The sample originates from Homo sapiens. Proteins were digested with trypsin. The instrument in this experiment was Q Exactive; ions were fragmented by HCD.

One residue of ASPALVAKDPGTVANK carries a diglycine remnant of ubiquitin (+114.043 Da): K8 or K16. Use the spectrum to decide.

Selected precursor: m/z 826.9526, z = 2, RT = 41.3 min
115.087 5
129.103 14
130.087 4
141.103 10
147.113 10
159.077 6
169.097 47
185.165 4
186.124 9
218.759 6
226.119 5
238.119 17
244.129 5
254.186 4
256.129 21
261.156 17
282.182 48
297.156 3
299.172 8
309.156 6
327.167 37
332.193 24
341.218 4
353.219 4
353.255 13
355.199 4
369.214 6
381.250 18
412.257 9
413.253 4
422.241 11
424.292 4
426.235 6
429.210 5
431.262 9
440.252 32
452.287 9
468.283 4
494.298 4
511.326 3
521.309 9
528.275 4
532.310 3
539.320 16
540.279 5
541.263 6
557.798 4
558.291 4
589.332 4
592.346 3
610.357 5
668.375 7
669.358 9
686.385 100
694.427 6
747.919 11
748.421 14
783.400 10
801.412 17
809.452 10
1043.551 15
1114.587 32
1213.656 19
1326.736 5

The peptide is ASPALVAK[GG]DPGTVANK; the site is K8. Fits K8, not K16: y3 at 332.193, y7 at 686.385 and y8 at 801.412.

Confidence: 0.99
Peak labels: y1-H2O (129.103); y1-NH3 (130.087); int(PA-CO) (141.103); y1 (147.113); b2 (159.077); int(PA) (169.097); b3-H2O (238.119); y2-NH3 (244.129); b3 (256.129); y2 (261.156); int(PAL) (282.182); a4 (299.172); b4-H2O (309.156); b4 (327.167); y3 (332.193); int(PGTV) (355.199); int(SPAL) (369.214); int(PALV) (381.250); a5 (412.257); y4-H2O (413.253); b5-H2O (422.241); int(PGTVA) (426.235); int(AK[GG]D) (429.210); y4 (431.262); b5 (440.252); int(PALVA) (452.287); a6 (511.326); b6-H2O (521.309); int(VAK[GG]D) (528.275); y5 (532.310); b6 (539.320); int(PGTVAN) (540.279); y10^2+ (557.798); y6 (589.332); b7-H2O (592.346); b7 (610.357); y7-H2O (668.375); y7-NH3 (669.358); y7 (686.385); int(PALVAK[GG]) (694.427); y14^2+ (747.919); y14^2+ iso1 (748.421); y8-H2O (783.400); y8 (801.412); y9 (1043.551); y10 (1114.587); y11 (1213.656); y12 (1326.736)